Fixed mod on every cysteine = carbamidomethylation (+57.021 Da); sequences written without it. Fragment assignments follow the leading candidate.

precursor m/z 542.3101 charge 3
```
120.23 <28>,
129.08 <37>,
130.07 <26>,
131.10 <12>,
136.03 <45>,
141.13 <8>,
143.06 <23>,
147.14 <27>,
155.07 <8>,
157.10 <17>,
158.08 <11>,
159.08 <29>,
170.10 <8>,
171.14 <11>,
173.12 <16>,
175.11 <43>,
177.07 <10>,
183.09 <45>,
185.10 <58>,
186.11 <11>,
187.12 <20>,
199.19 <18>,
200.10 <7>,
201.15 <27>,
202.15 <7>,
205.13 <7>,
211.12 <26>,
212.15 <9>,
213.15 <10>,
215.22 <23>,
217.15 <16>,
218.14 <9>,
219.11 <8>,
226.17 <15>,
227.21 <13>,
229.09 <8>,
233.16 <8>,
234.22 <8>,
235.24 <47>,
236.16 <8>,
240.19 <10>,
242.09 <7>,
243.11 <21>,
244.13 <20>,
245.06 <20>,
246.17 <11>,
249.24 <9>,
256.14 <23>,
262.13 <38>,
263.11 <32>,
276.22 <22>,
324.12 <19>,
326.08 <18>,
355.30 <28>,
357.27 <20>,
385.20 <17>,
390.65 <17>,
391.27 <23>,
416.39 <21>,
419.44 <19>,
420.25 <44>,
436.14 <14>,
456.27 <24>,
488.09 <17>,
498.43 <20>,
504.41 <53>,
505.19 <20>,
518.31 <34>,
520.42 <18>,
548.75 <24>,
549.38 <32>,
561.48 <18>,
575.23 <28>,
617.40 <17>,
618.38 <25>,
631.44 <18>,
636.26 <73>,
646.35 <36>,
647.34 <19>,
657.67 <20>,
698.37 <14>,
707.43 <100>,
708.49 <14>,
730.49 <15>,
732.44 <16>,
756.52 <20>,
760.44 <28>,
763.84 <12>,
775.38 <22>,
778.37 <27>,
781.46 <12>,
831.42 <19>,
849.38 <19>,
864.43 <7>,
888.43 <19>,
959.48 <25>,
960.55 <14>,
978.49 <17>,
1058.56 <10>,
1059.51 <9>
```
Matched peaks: 147.14 [y1 +K] | 262.13 [y2 +D] | 391.27 [y3 +E] | 504.41 [y4 +L] | 575.23 [y5 +A] | 646.35 [y6 +A] | 775.38 [y7 +E] | 888.43 [y8 +L] | 959.48 [y9 +A] | 1058.56 [y10 +V] | 756.52 [y14^2] | 211.12 [b2 +LP] | 561.48 [b11^2] | 129.08 [y1-H2O] | 549.38 [b5-H2O] | 183.09 [a2] | 647.34 [y6 13C] | 960.55 [y9 13C]
Match: LPLDKVALEAALEDK
Conf.: 0.99
Elemental formula: C73H125N17O24 | Precursor error: +0.1 ppm | Explained intensity: 23% | Bond coverage: 12 of 14 | Species: Mycolicibacterium smegmatis | Neutral mass: 1623.908 Da | Residues whose order the peaks leave open: L3-K5

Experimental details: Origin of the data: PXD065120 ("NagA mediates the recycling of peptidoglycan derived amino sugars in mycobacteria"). The sample derives from Mycolicibacterium smegmatis. Sample details: material: whole cells; medium: Middlebrook 7H9; time: mid-exponential phase (OD600 0.8); genotype: nagA deletion mutant. enzyme=trypsin. Measurements were performed with Orbitrap Fusion as the instrument. Fragments were measured at unit resolution, so match them within 0.5 m/z.